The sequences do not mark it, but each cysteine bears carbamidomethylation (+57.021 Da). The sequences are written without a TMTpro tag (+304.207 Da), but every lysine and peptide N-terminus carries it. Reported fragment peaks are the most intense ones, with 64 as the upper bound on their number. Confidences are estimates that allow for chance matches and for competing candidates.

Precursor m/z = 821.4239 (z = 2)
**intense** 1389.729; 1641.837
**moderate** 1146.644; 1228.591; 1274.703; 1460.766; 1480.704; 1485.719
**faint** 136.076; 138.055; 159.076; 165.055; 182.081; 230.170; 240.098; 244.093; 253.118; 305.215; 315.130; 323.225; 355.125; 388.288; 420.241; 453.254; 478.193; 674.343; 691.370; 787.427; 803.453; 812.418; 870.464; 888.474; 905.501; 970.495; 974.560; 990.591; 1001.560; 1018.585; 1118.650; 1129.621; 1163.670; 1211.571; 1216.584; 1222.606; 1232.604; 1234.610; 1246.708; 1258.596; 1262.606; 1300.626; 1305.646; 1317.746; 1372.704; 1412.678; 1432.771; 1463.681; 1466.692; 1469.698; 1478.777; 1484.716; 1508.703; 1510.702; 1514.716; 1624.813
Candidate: DRDITLQQDAY
Confidence: 0.99
Molecular formula: C64[13C]7H113N17[15N]2O25
Calculated mass: 1640.8331 Da
Precursor mass error: +0.1 ppm
Intensity explained: 61%
Cleavages seen: 8 of 10
Order taken from the database: R2-D3, I4-T5
Peak identities: 182.08 is y(1), 253.12 is y(2), 1222.61 is y(10), 420.24 is b(1), 691.37 is b(3), 905.50 is b(5), 453.25 is b(5)++, 1018.59 is b(6), 1146.64 is b(7), 1274.70 is b(8), 1389.73 is b(9), 1460.77 is b(10), 478.19 is y(4)-H2O, 674.34 is b(3)-NH3, 787.43 is b(4)-NH3, 888.47 is b(5)-NH3, 1001.56 is b(6)-NH3, 1129.62 is b(7)-NH3, 1372.70 is b(9)-NH3, 990.59 is a(6), 1118.65 is a(7), 1246.71 is a(8), 1432.77 is a(10), 812.42 is prec-H2O++, 1641.84 is prec, 244.09 is int QD, 315.13 is int QDA, 136.08 is immonium Y, 305.22 is whole tag

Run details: Derived from Rattus norvegicus. Sample details: material: hippocampus; time: young adult (8 weeks old at start); tmt mix: ethanol gavage and water gavage rats; fraction: 9. Enzyme used for proteolysis: trypsin. The instrument was Q Exactive HF.